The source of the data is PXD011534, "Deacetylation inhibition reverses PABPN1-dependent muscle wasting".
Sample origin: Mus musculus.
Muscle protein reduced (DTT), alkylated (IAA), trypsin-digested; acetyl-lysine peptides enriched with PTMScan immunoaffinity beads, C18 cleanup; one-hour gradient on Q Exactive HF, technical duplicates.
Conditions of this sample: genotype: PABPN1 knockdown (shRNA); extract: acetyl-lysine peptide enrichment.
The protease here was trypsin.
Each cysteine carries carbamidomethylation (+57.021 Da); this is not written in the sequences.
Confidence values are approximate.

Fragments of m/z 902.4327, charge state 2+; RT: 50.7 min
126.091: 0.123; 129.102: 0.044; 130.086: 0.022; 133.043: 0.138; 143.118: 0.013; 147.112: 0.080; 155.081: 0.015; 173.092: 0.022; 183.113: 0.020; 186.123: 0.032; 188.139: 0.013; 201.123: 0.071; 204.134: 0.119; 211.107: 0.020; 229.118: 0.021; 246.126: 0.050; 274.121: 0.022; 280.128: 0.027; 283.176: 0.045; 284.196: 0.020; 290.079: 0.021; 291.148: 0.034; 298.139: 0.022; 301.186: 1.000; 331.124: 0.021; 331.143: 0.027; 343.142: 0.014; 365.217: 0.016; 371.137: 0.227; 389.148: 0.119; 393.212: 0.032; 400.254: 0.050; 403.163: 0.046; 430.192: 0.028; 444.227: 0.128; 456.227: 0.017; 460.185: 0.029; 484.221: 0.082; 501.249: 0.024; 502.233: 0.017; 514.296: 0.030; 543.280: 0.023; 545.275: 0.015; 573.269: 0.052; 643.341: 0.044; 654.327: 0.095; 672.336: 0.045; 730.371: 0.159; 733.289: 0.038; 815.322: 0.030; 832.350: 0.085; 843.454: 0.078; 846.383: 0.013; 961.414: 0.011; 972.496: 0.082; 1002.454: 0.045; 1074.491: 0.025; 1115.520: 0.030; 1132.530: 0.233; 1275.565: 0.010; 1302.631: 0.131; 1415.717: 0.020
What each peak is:
147.112  y1
204.134  y2
301.186  y3
400.254  y4
514.296  y5
643.341  y6
730.371  y7
843.454  y8
972.496  y9
1132.530  y10
1302.631  y11
1415.717  y12
229.118  b2
389.148  b3
502.233  b4
672.336  b5
961.414  b7
1074.491  b8
129.102  y1-H2O
130.086  y1-NH3
186.123  y2-H2O
283.176  y3-H2O
211.107  b2-H2O
371.137  b3-H2O
484.221  b4-H2O
654.327  b5-H2O
201.123  a2
155.081  int. PG
246.126  int. CL-CO
274.121  int. CL
284.196  int. LK(+42.01)
290.079  int. CE
331.124  int. SEN
331.143  int. K(+42.01)C
403.163  int. CEI
430.192  int. SENV
444.227  int. CLK(+42.01)
460.185  int. K(+42.01)CE
573.269  int. LK(+42.01)CE
126.091  K(ac)-NH3 immonium
133.043  C(cam) immonium
143.118  K(ac) immonium
Interpretation: EVCLK(+42.01)CEISENVPGK, very high
Mods: acetylation on K5 | Calculated monoisotopic mass: 1802.8543 Da | Matched intensity: 87% | Bonds covered: 13 of 14 | Taxon: Mus musculus | Order taken from the database: E1-V2